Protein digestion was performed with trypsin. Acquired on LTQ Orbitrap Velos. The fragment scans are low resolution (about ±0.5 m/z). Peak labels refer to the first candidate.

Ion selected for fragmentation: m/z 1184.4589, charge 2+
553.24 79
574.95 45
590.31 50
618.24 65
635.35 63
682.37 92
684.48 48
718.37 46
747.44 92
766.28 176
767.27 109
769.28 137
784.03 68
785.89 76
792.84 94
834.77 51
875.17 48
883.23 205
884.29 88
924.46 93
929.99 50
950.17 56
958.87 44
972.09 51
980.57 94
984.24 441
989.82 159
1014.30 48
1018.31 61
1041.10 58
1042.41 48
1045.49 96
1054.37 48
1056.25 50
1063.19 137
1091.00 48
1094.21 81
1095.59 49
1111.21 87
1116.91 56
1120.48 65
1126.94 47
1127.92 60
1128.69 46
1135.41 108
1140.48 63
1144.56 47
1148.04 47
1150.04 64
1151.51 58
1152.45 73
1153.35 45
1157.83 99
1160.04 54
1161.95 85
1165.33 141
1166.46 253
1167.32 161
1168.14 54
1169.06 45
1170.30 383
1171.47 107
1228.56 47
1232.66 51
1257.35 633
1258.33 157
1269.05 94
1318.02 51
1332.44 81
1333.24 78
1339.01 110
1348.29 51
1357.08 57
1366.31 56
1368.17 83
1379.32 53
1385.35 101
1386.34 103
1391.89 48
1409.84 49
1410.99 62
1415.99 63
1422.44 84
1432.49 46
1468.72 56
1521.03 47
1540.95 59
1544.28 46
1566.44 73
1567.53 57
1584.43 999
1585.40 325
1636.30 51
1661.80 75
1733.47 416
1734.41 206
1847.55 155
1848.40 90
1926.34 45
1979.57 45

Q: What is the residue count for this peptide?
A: It has 19 residues.

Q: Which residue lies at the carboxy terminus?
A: It is lysine (K).

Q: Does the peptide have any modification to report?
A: Yes, methylthio (MMTS) blocking on C6 and methylthio (MMTS) blocking on C17.

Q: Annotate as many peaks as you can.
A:
553.24	y4
769.28	y6 +SE
883.23	y7 +N
984.24	y8 +T
1170.30	y9 +W
1257.35	y10 +S
1386.34	y11 +E
1584.43	y13 +PT
792.84	y13++
1733.47	y14 +C[Methylthio]
1847.55	y15 +N
924.46	y15++
989.82	y16++ +M
1063.19	y17++ +F
1111.21	b9
1566.44	y13-H2O
618.24	b5-NH3
766.28	b6-H2O
1094.21	b9-NH3
1366.31	b11-H2O
767.27	b6-H2O 13C
884.29	y7 13C
1171.47	y9 13C
1258.33	y10 13C
1585.40	y13 13C
1734.41	y14 13C
1848.40	y15 13C

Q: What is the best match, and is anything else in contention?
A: ELFMNC[Methylthio]PTESWTNSEEC[Methylthio]QK
Match confidence: 99%

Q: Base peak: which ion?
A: The ion observed at m/z 1584.43 is y13. It represents the last 13 residues (PTESWTNSEECQK), charge 1+.

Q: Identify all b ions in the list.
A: b9.

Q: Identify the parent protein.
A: Odorant-binding protein 2 (obp2, A0A097BTY7), residues 208 to 226 (not unique: other genes encoding it, 1).

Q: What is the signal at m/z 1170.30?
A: Identity of m/z 1170.30: y9 - the last 9 residues (WTNSEECQK), charge 1+.